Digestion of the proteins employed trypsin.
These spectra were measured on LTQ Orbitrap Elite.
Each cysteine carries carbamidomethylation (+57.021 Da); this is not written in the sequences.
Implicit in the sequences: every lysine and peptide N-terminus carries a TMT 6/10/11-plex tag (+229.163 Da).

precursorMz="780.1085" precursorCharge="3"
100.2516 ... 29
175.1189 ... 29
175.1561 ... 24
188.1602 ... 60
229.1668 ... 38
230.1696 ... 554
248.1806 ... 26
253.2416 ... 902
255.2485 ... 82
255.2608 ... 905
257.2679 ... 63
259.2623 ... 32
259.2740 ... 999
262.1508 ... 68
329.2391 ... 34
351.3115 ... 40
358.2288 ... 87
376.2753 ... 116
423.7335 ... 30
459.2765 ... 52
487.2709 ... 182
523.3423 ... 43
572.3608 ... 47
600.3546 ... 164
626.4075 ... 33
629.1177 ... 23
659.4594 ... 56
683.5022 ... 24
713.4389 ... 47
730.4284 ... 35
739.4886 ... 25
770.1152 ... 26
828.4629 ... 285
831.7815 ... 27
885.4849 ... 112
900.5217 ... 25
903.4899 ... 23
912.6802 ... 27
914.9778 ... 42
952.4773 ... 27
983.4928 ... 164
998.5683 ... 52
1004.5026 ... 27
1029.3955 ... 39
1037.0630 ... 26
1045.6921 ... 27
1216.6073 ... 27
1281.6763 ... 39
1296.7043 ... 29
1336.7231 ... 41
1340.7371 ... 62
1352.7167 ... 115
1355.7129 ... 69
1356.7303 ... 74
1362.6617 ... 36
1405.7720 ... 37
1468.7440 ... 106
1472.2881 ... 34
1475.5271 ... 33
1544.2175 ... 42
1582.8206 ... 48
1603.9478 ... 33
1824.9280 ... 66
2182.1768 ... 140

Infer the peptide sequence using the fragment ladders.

With a charge of 3+, the precursor at m/z 780.1085 amounts to 2337.304 Da as a neutral molecule.

From the C-terminus, the y series, with water plus one proton (19.018) as its origin:
y1 376.2753: +357.2575 = K(+229.16)
y2 523.3423: +147.0670 = F
y ion 983.4928: +460.1505 = residues left unassigned
y ion 1340.7371: +357.2443 = K(+229.16)
From the end of the y ladder to the whole peptide (MH+): 997.57 = residues left unassigned

The b series is read from the N-terminus and starts from a proton (1.007):
b1 358.2288: +357.2215 = Q with the terminal +229.16
b2 487.2709: +129.0421 = E
b3 600.3546: +113.0837 = L/I
b4 713.4389: +113.0843 = L/I
b5 828.4629: +115.0240 = D
b6 885.4849: +57.0220 = G
b7 998.5683: +113.0834 = L/I

Combined: QELLDGLK[460.1505 Da]FK. These steps give only the mass of each gap. Read L as L or I.

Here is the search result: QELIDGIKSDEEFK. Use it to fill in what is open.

The gap of 460.1505 is SDEE, calculated 460.144.
Calculated mass 2337.304 Da; observed 2337.304 Da.

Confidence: high
Fragment assignments:
intact tag: 230.1696
b1+: 358.2288
y1+: 376.2753
a2+: 459.2765
b2+: 487.2709
y2+: 523.3423
a3+: 572.3608
b3+: 600.3546
b4+: 713.4389
b5+: 828.4629
b6+: 885.4849
y6+: 983.4928
b7+: 998.5683
y7+: 1340.7371